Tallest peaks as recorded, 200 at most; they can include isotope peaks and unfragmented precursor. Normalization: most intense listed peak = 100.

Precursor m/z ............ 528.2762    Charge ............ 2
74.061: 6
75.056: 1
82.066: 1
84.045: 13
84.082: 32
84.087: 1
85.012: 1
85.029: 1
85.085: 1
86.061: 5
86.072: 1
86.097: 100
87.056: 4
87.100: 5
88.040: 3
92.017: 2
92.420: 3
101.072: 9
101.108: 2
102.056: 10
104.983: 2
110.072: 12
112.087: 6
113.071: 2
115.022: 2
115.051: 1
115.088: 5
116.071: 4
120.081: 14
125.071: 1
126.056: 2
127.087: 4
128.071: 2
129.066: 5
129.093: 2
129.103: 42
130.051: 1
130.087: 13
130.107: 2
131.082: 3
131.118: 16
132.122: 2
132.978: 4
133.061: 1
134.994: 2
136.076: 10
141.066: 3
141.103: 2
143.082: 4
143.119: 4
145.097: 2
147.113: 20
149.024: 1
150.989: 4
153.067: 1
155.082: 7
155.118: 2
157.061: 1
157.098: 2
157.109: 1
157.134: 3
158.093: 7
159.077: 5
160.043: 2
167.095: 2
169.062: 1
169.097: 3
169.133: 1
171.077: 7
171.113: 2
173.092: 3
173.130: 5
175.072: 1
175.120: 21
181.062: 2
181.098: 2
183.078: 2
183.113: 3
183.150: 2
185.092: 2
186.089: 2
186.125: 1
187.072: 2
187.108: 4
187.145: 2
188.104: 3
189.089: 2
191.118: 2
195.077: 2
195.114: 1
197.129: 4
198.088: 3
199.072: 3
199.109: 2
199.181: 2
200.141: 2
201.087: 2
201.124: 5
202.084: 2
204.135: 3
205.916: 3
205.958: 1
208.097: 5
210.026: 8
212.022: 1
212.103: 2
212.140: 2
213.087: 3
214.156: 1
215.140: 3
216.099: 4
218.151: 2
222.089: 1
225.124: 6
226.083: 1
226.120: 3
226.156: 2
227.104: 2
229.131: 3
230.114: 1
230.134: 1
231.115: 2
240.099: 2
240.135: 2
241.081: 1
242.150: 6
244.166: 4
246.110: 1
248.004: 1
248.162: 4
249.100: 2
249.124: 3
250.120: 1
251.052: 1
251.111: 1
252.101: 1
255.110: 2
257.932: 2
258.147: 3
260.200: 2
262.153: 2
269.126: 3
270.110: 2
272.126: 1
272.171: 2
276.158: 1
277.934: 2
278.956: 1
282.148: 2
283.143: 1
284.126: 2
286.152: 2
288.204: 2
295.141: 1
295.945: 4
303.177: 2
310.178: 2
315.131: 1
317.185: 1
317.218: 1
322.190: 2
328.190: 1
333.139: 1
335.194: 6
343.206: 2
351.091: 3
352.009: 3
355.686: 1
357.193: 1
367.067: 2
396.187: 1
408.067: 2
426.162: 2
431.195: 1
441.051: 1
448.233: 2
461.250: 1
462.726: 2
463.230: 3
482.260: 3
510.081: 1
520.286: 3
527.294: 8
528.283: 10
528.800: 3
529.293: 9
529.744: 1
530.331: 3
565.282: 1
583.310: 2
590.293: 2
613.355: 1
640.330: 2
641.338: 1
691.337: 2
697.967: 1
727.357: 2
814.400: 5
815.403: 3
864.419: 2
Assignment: IQSSGTFSTK (confidence 99%)
Mods: none
Chemical formula: C45H74N12O17
Precursor mass error: +7.9 ppm
Matched intensity: 39%
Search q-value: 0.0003
Neutral mass: 1054.538 Da
Order not fixed by the main ion series: I1-Q2
Fragment annotation:
  86.097 L/I immonium
  129.103 y1-H2O
  84.082 K-NH3 immonium
  147.113 y1
  120.081 F immonium
  84.045 Q-NH3 immonium
  130.087 y1-NH3
  101.072 Q immonium
  335.194 y3
  242.150 b2
  225.124 b2-NH3
  74.061 T immonium
  814.400 y8
  87.100 L/I immonium 13C
  248.162 y2
  482.260 y4
  815.403 y8 13C
  640.330 y6
  727.357 y7
  583.310 y5
  101.108 K immonium
  130.107 y1-H2O 13C
  462.726 y9-H2O(2+)
  246.110 internal SGT
  317.185 y3-H2O
  333.139 internal SSGT
  214.156 a2
  641.338 y6 13C

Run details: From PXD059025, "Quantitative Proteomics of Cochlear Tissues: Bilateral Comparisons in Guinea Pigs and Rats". Organisms in this study: Rattus norvegicus and Cavia porcellus. Sample conditions: run type: fraction series; material: cochlea (whole tissue); health: healthy; extract: SDS-PAGE in-gel trypsin digest; fraction: gel slice 2. Cleavage enzyme: trypsin. Note that the data were acquired on Q Exactive with HCD fragmentation.